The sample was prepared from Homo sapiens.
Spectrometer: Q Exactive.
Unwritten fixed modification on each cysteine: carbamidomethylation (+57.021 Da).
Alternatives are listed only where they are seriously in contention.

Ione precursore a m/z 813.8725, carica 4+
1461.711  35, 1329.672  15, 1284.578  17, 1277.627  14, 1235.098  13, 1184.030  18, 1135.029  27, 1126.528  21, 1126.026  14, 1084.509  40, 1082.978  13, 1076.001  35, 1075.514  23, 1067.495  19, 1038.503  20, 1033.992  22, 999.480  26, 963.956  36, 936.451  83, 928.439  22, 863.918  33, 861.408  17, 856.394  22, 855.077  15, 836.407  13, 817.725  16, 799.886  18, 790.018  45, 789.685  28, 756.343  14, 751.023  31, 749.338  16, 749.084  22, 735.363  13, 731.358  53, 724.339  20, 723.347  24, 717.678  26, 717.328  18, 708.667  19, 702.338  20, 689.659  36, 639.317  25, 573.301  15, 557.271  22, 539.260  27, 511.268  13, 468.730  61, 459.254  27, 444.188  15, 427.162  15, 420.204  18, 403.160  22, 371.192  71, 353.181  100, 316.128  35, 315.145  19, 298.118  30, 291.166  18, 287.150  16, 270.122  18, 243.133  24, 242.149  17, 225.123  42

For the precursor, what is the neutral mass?
The neutral mass is 3251.461 Da, from (m/z − 1.00728) × 4.

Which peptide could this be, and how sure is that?
EIQWESLTTS(ph)AAEGAHPSPLMPHENPASGK
Certainty: fairly high
Close rivals: EIQWESLTT(ph)SAAEGAHPSPLMPHENPASGK (very low)

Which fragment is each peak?
225.123 [b2-H2O], 242.149 [internal IQ], 243.133 [b2], 287.150 [y6²⁺], 291.166 [y3], 298.118 [internal WE-H2O], 315.145 [internal QW], 316.128 [internal WE], 353.181 [b3-H2O], 371.192 [b3], 403.160 [internal WES], 420.204 [y8²⁺], 444.188 [internal QWE], 459.254 [y5], 468.730 [y9²⁺], 539.260 [b4-H2O], 557.271 [b4], 573.301 [y6], 639.317 [y12²⁺], 702.338 [y7], 731.358 [y14²⁺], 789.685 [y23³⁺], 790.018 [y23³⁺ isotope], 799.886 [y15²⁺], 856.394 [y25³⁺], 863.918 [y17²⁺], 928.439 [y18²⁺], 936.451 [y9], 963.956 [y19²⁺], 999.480 [y20²⁺], 1033.992 [y21-H3PO4²⁺], 1067.495 [y10], 1082.978 [y21²⁺], 1135.029 [y23-H3PO4²⁺], 1184.030 [y23²⁺], 1235.098 [y25-H3PO4²⁺], 1277.627 [y12], 1461.711 [y14]

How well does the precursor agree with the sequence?
From the calculated m/z, 813.8721, an error of +0.4 ppm follows.

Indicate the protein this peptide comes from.
G-protein coupled receptor 143 (GPR143, P51810), residues 326 to 355.

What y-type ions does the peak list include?
y3, y5, y6, y7, y8, y9, y10, y12, y14, y15, y17, y18, y19, y20, y21, y23 and y25.

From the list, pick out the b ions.
b2, b3 and b4.